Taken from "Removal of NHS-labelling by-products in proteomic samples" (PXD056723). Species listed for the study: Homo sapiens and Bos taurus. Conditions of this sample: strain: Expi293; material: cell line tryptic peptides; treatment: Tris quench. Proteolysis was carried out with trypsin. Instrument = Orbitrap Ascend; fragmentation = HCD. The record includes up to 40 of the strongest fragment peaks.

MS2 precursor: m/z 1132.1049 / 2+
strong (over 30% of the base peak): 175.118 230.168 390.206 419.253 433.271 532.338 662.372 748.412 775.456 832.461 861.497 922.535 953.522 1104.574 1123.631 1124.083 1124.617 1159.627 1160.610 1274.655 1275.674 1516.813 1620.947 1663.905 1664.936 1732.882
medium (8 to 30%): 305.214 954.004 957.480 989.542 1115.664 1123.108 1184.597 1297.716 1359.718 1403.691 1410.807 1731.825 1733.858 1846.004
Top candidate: (tmtpro)-NLSELQDTSLQQLVSQR
Confidence: 99%
Modifications: a TMTpro tag on the N-terminus
Calculated monoisotopic mass: 2262.2140 Da
Matched intensity: 32%
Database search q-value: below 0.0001
From protein: Deoxynucleotidyltransferase terminal-interacting protein 2 (DNTTIP2, Q5QJE6)
Species: Homo sapiens
Residues the ladder does not order: S3-E4, T8-V14, S15-Q16
Peak assignments: y1 (175.118) | y3 (390.206) | y10 (1159.627) | y11 (1274.655) | b1 (419.253) | b2 (532.338) | b4 (748.412) | b5 (861.497) | b6 (989.542) | b7 (1104.574) | p-H2O²⁺ (1123.108) | intact tag (305.214)